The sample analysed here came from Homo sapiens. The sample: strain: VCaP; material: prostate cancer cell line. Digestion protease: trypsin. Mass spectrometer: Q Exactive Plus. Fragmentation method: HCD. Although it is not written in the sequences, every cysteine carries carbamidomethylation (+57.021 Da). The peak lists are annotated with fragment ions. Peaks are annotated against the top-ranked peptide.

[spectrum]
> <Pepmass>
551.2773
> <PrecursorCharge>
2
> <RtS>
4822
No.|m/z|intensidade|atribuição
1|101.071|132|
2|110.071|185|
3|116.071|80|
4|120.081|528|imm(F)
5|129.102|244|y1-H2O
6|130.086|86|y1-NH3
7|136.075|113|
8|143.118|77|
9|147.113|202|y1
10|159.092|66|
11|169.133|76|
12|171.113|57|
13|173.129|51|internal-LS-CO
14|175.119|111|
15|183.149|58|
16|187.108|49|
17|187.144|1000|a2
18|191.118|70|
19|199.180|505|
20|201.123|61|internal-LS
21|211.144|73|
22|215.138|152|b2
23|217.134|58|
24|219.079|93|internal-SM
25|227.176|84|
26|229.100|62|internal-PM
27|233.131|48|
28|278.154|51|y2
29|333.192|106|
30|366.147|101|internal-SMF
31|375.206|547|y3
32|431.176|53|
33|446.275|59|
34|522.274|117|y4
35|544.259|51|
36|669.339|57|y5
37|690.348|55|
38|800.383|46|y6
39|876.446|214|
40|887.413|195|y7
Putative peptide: TLSMFFPMK
P(correct): 99%
Modifications: none; Chemical formula: C52H80N10O12S2; Explained intensity: 60%; Bonds covered: 7 of 8; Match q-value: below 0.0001; Source protein: Arf-GAP with Rho-GAP domain, ANK repeat and PH domain-containing protein 3 (ARAP3, Q8WWN8); Precursor neutral mass: 1100.540 Da